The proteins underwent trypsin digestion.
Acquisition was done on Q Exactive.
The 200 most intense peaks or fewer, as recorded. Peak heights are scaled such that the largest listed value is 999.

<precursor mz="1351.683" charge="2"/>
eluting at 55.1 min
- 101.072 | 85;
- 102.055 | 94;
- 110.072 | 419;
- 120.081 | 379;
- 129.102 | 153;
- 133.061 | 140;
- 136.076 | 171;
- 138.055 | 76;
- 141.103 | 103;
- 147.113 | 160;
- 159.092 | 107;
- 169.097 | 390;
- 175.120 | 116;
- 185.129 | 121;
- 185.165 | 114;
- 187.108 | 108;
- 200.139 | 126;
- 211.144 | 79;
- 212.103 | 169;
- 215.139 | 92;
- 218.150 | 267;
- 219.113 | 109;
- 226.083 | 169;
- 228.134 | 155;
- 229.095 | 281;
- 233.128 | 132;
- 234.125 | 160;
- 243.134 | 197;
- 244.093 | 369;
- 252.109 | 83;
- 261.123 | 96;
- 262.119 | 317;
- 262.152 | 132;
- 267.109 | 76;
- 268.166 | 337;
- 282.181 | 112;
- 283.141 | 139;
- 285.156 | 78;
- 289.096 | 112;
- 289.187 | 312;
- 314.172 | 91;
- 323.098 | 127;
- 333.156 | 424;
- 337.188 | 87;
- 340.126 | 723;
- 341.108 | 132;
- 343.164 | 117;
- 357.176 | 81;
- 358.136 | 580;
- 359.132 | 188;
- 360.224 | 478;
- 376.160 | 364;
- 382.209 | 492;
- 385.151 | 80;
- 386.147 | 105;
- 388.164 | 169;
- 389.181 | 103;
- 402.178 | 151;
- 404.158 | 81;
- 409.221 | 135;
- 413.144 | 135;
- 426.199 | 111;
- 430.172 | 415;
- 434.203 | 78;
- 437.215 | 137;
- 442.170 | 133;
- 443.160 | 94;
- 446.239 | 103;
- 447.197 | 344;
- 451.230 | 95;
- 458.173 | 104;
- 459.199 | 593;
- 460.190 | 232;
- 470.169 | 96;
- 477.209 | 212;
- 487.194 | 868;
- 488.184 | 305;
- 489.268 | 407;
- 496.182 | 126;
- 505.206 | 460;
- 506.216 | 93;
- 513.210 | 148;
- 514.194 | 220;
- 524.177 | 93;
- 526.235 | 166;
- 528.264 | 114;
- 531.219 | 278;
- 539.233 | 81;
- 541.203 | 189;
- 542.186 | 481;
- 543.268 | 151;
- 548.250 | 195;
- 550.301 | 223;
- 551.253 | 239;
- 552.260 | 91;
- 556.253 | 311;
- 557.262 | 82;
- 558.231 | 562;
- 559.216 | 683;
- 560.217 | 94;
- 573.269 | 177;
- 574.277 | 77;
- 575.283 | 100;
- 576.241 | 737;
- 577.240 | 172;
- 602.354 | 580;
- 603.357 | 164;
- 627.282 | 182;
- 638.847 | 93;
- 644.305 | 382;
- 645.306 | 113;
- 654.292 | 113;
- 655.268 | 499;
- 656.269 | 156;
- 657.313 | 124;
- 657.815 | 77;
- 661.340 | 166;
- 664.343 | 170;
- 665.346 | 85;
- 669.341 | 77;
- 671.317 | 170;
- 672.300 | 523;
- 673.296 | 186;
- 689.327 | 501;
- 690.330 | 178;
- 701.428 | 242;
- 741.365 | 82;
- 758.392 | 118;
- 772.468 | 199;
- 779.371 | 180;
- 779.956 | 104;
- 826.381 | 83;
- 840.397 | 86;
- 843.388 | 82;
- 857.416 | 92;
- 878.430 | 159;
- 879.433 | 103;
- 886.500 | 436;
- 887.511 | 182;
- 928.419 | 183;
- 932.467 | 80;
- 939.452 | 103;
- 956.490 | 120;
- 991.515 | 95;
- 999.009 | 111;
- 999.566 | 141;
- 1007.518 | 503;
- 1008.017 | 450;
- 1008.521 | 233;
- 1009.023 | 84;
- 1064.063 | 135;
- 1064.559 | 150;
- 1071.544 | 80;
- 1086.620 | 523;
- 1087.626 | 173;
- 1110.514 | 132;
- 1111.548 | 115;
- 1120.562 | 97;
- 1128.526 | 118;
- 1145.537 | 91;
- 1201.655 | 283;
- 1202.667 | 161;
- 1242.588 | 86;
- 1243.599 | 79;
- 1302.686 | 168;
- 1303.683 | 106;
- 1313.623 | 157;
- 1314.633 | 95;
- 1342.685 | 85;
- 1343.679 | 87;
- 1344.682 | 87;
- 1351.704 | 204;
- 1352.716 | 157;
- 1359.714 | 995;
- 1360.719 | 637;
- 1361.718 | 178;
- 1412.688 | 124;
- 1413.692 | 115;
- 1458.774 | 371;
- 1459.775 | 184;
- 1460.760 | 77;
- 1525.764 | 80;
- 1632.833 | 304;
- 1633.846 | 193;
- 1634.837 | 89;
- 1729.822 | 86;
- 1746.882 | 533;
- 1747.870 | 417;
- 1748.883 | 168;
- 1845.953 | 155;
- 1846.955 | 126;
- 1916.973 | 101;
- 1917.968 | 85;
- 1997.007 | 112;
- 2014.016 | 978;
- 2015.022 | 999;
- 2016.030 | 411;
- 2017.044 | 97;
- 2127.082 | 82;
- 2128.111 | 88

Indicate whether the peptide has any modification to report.
Yes. The peptide carries the following: propionamide on C11.

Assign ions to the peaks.
y1 (147.113), y2 (218.150), y3 (289.187), y4 (360.224), y5 (489.268), y6 (602.354), y7 (701.428), y8 (772.468), y9 (886.500), y11 (1086.620), y12 (1201.655), y13 (1302.686), y14 (1359.714), y15 (1458.774), y16 (1632.833), y17 (1746.882), y18 (1845.953), y19 (1916.973), y20 (2014.016), y20²⁺ (1007.518), y21²⁺ (1064.063), b2 (244.093), b3 (358.136), b4 (505.206), b5 (576.241), b6 (689.327), b8 (857.416), b9 (956.490), y1-H2O (129.102), y2-H2O (200.139), y20-NH3 (1997.007), y20-NH3²⁺ (999.009), b2-H2O (226.083), b3-H2O (340.126), b3-NH3 (341.108), b4-H2O (487.194), b4-NH3 (488.184), b5-H2O (558.231), b5-NH3 (559.216), b6-H2O (671.317), b6-NH3 (672.300), b8-NH3 (840.397), b9-NH3 (939.452), a1 (102.055), a4 (477.209), a5 (548.250), precursor-H2O²⁺ (1342.685), internal PA-CO (141.103), internal PA (169.097), internal AL (185.129), internal LP (211.144), internal LE-CO (215.139), internal FA (219.113), internal IN (228.134), internal NN (229.095), internal NF-CO (234.125), internal LE (243.134), internal NF (262.119), internal PAV (268.166), internal ALP (282.181), internal AVN (285.156), internal NC[Propionamide] (289.096), internal LEA (314.172), internal NFA (333.156), internal EAAA (343.164), internal NNF (376.160), internal PAVN (382.209), internal VNC[Propionamide] (388.164), internal NFAL (446.239), internal NNFA (447.197), internal PAVNC[Propionamide] (556.253), immonium F (120.081), b5-NH3+i (560.217), b5+i (577.240), y6+i (603.357), b6+i (690.330), y20²⁺+i (1008.017), y20²⁺+2i (1008.521), y20²⁺+3i (1009.023), y21²⁺+i (1064.559), y11+i (1087.626), y12+i (1202.667), y13+i (1303.683), y14+i (1360.719), y14+2i (1361.718), y15+i (1459.775), y16+i (1633.846), y16+2i (1634.837), y18+i (1846.955), y19+i (1917.968), y20+i (2015.022), y20+2i (2016.030), y20+3i (2017.044)

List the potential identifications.
ENNFALPAVNC[Propionamide]VGTDSINAVLEAAAK
Estimated confidence: confident
Competing matches: none

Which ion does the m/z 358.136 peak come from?
The ion b3 accounts for m/z 358.136: the first 3 residues (ENN), charge 1+.

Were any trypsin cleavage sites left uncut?
Zero.

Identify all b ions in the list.
b2, b3, b4, b5, b6, b8 and b9.

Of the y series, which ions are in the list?
y1, y2, y3, y4, y5, y6, y7, y8, y9, y11, y12, y13, y14, y15, y16, y17, y18, y19, y20 and y21.